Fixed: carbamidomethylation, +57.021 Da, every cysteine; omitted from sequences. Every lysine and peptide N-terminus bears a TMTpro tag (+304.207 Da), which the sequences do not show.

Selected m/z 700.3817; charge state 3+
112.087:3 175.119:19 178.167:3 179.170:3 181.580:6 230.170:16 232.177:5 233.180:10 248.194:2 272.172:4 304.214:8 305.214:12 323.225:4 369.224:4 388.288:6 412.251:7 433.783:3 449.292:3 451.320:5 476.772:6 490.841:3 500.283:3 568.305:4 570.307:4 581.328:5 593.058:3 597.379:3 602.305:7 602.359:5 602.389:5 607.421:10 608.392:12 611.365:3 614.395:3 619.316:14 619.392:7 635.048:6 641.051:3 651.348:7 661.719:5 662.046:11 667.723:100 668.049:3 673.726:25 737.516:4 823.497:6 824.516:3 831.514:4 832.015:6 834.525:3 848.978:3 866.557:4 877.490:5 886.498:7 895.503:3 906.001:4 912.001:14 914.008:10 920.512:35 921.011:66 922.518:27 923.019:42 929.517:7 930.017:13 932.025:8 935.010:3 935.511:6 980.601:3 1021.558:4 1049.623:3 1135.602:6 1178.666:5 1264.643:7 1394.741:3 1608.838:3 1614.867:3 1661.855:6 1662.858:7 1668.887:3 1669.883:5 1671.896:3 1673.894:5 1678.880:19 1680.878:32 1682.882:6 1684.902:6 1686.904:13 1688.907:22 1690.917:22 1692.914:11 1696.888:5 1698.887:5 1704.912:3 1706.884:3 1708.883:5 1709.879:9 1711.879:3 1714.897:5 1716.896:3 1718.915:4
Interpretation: KENS[Phospho]ESEKR
Certainty: 0.99
PTMs: phosphorylation on S4
Intensity explained: 24%
From protein: Peptidyl-prolyl cis-trans isomerase G (PPIG, Q13427)
Location: 655-663
Protein's organism: Homo sapiens
Measured neutral mass: 2098.123 Da
Explained peaks: 112.087 (immonium R-NH3), 175.119 (y1), 304.214 (y2(2+)), 305.214 (intact tag), 412.251 (y4(2+)), 433.783 (b2(2+)), 476.772 (y5(2+)), 568.305 (y7-H3PO4(2+)), 607.421 (y2), 667.723 (precursor-H3PO4(3+)), 737.516 (b1), 823.497 (y4), 866.557 (b2), 935.511 (y5-NH3), 980.601 (b3), 1021.558 (y6-H3PO4), 1049.623 (b4-H3PO4), 1135.602 (y7-H3PO4), 1178.666 (b5-H3PO4), 1264.643 (y8-H3PO4), 1394.741 (b7-H3PO4)

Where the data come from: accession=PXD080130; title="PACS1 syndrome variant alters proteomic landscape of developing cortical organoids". The sample comes from Homo sapiens. Protease: trypsin. Instrument and fragmentation method: Orbitrap Fusion Lumos, HCD.